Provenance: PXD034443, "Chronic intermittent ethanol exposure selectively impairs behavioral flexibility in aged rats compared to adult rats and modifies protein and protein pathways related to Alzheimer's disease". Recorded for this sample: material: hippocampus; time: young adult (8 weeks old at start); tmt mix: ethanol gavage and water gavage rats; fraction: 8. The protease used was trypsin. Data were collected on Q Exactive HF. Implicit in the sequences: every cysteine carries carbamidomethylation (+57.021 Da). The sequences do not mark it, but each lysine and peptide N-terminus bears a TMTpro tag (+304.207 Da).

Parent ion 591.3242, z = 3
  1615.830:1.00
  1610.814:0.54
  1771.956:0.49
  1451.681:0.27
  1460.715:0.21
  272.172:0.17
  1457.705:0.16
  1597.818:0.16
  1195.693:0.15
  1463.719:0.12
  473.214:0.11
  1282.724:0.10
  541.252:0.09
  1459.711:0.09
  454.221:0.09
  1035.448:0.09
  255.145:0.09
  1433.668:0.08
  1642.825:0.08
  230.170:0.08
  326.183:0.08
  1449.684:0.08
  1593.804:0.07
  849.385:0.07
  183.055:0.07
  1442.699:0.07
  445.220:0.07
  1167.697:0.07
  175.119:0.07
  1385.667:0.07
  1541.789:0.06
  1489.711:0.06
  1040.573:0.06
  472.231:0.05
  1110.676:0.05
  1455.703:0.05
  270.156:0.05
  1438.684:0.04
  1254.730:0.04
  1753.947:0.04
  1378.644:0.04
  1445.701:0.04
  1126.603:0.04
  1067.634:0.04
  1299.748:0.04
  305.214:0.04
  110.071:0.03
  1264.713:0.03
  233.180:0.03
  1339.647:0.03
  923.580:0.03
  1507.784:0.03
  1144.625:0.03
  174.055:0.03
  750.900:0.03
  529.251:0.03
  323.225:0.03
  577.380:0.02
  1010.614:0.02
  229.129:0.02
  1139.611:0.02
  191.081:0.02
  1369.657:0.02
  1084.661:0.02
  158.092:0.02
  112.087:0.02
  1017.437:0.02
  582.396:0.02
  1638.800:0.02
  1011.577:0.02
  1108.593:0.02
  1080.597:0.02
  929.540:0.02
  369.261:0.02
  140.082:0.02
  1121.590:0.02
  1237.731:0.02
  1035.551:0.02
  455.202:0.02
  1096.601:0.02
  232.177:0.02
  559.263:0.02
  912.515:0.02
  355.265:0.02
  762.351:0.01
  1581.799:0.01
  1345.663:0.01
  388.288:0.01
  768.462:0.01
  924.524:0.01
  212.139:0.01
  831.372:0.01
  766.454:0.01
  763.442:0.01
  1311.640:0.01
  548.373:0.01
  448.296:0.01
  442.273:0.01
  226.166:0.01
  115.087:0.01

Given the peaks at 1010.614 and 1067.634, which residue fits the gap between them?
The distance between the peaks is 57.020, which fits the residue mass of glycine (G), 57.021.

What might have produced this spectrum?
KGESGQSW(+31.99)PR
Est. probability: 0.90
Other candidates: none in contention

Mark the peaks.
112.087 = imm. R-NH3; 158.092 = y1-NH3; 175.119 = y1; 255.145 = y2-NH3; 272.172 = y2; 305.214 = tag ion; 369.261 = b1^2; 472.231 = y3-H2O; 473.214 = y3-NH3; 559.263 = y4-H2O; 750.900 = b8^2; 762.351 = y6; 831.372 = y7-H2O; 849.385 = y7; 923.580 = b3; 1010.614 = b4; 1017.437 = y9-H2O; 1035.448 = y9; 1067.634 = b5; 1167.697 = a6; 1195.693 = b6; 1254.730 = a7; 1264.713 = b7-H2O; 1282.724 = b7; 1771.956 = prec

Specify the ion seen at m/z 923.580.
Ion b3 is the peak at m/z 923.580: the first 3 residues (KGE), charge 1+.

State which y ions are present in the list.
y1, y2, y6, y7 and y9.